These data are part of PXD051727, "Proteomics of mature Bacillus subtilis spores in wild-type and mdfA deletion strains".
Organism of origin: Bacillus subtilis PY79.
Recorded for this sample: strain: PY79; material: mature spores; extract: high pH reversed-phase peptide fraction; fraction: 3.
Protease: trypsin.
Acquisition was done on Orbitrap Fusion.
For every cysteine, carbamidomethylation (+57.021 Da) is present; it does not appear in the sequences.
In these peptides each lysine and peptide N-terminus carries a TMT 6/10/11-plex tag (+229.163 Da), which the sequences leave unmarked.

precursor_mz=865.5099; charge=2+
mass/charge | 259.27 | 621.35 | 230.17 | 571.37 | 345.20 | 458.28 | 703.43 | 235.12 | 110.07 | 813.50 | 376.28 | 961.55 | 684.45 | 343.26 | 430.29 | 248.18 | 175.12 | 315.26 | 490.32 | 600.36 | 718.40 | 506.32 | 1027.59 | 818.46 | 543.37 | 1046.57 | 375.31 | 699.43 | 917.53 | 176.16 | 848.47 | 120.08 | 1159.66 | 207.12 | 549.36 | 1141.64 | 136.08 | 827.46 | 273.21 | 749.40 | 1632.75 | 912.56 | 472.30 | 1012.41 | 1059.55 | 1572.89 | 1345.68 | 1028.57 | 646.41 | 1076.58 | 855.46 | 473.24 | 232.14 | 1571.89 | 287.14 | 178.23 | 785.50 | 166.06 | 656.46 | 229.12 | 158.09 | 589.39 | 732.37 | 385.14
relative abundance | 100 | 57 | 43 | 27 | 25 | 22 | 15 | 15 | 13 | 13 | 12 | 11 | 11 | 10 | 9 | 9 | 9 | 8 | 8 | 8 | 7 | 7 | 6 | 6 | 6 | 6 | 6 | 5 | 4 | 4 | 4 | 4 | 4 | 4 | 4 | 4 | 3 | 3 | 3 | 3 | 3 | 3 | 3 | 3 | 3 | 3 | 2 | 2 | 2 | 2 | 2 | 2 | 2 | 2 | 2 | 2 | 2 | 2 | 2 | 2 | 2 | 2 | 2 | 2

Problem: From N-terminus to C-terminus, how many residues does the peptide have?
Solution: 12 residues in total.

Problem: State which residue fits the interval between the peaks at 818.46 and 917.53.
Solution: Measured gap 99.07 versus residue mass 99.07: a match to valine (V).

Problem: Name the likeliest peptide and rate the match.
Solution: DLLIEVDGGVNK (prob. 0.99)

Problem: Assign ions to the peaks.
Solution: 376.28 y_1, 490.32 y_2, 589.39 y_3, 646.41 y_4, 703.43 y_5, 818.46 y_6, 917.53 y_7, 1046.57 y_8, 1159.66 y_9, 345.20 b_1, 458.28 b_2, 571.37 b_3, 684.45 b_4, 813.50 b_5, 912.56 b_6, 1027.59 b_7, 1141.64 b_9, 1028.57 y_8-18, 430.29 a_2, 543.37 a_3, 656.46 a_4, 785.50 a_5, 230.17 tag ion

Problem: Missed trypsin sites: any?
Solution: None.

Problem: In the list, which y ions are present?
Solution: y1, y2, y3, y4, y5, y6, y7, y8 and y9.

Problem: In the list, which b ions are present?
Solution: b1, b2, b3, b4, b5, b6, b7 and b9.